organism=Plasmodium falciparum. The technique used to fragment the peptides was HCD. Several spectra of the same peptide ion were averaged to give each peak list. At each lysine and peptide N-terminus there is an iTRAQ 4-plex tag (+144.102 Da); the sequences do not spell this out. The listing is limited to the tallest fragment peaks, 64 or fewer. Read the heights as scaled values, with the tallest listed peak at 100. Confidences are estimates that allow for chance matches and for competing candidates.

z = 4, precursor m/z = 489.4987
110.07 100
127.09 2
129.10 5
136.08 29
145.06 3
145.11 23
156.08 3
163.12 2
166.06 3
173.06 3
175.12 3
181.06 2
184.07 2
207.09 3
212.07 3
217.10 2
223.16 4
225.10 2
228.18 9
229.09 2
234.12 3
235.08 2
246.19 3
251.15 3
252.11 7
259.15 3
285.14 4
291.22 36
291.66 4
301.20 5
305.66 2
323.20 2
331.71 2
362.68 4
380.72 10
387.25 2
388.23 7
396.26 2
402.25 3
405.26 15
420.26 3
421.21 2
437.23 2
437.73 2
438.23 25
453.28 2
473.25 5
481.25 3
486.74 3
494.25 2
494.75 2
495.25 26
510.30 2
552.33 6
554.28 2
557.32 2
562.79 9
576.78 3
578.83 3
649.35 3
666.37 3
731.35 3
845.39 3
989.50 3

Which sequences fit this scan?
NNKDDNYHNFNK
Probability: 99%

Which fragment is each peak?
291.22 y1 | 405.26 y2 | 552.33 y3 | 666.37 y4 | 259.15 b1 | 323.20 b3^2+ | 380.72 b4^2+ | 438.23 b5^2+ | 989.50 b6 | 495.25 b6^2+ | 576.78 b7^2+ | 387.25 y2-H2O | 388.23 y2-NH3 | 649.35 y4-NH3 | 486.74 b6-NH3^2+ | 252.11 int. HN | 110.07 immonium H | 136.08 immonium Y | 145.11 tag ion

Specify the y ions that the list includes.
y1, y2, y3 and y4.

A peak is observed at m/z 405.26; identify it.
Peak m/z 405.26 -> y2: the last 2 residues (NK), charge 1+.

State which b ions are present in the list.
b1, b3, b4, b5, b6 and b7.